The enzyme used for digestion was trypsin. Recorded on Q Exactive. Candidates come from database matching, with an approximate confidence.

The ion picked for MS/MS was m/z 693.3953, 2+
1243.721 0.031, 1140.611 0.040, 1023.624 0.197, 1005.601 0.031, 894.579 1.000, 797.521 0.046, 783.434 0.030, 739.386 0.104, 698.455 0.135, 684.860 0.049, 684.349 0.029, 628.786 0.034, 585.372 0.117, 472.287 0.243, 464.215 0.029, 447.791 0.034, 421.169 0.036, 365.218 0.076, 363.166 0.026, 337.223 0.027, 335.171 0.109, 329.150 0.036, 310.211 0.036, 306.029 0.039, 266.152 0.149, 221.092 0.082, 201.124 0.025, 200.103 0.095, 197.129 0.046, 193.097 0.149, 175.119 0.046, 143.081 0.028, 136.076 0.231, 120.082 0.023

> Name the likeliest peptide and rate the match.
AAGYEPVLLPLSR (firm, 99%)

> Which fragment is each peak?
{"y1": 175.119, "y4": 472.287, "y5": 585.372, "y6": 698.455, "y7": 797.521, "y8": 894.579, "y8++": 447.791, "y9": 1023.624, "b2": 143.081, "b3": 200.103, "b4": 363.166, "y9-H2O": 1005.601, "a4": 335.171, "internal-GY-CO": 193.097, "internal-PV": 197.129, "internal-LS": 201.124, "internal-GY": 221.092, "internal-PVL": 310.211, "internal-AGYE": 421.169, "imm. Y": 136.076}

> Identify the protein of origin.
Uroporphyrinogen-III synthase (hemD, Q57B09), residues 22 to 34.

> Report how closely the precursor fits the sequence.
m/z (calc) = 693.3930; error = +3.3 ppm.